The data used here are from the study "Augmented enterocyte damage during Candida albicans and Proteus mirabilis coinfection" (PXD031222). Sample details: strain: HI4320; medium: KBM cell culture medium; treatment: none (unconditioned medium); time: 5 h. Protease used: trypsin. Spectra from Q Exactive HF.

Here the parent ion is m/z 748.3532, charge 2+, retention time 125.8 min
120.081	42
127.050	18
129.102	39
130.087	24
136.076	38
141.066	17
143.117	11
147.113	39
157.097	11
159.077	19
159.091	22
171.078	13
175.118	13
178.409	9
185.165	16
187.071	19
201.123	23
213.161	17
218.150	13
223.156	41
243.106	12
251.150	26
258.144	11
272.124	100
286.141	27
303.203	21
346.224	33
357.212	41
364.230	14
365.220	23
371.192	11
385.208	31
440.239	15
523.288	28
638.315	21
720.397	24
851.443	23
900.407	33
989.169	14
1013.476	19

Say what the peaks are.
mz,ion
147.11,y1 +K
218.15,y2 +A
365.22,y3 +F
720.40,y6 +NQL
851.44,y7 +M
187.07,b2 +GE
129.10,y1-H2O
130.09,y1-NH3
201.12,y2-NH3
159.08,a2
120.08,imm F
159.09,imm W

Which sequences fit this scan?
{"GEGNTWMNQLFAK": "99%"}